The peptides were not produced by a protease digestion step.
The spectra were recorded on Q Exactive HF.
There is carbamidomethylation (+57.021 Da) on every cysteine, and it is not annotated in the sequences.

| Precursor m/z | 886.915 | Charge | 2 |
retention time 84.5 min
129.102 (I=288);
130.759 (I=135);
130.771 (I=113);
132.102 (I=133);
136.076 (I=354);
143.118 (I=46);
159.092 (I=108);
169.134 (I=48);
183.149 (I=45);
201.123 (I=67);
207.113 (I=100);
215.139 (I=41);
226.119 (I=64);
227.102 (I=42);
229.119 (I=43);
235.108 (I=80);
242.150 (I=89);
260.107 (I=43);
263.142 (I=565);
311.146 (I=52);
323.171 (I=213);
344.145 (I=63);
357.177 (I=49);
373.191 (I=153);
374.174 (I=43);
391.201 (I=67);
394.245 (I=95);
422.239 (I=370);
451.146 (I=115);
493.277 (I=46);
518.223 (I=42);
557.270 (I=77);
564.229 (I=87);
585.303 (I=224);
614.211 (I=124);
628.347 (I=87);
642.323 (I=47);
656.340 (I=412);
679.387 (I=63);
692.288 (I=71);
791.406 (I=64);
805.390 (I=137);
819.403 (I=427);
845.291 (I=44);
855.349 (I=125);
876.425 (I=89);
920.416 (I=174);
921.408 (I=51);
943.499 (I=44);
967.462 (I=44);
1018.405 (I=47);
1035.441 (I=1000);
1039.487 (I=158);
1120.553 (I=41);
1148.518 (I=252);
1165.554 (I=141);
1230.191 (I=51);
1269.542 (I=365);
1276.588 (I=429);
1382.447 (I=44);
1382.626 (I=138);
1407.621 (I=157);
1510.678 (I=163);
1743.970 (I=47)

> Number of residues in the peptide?
Residue count: 15.

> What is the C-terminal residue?
Leucine or isoleucine (L/I).

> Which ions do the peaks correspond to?
132.10 y1 +L, 263.14 y2 +M, 391.20 y3 +Q, 235.11 b2 +AY, 557.27 b5 +PPQ, 656.34 b6 +V, 819.40 b7 +Y, 876.43 b8 +G, 1039.49 b9 +Y, 1269.54 b11 +DD, 1382.63 b12 +L, 1510.68 b13 +Q, 373.19 y3-H2O, 374.17 y3-NH3, 207.11 a2, 628.35 a6, 791.41 a7, 323.17 int(PPQ), 344.15 int(DDL), 357.18 int(DLQ), 422.24 int(PPQV), 451.15 int(GYDD), 585.30 int(PPQVY), 642.32 int(PPQVYG), 136.08 imm. Y

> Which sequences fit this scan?
AYPPQVYGYDDLQML
Confidence: 0.99

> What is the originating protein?
Ubiquitin-associated protein 2-like (UBAP2L, Q14157), residues 812 to 826.

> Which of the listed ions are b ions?
b2, b5, b6, b7, b8, b9, b11, b12 and b13.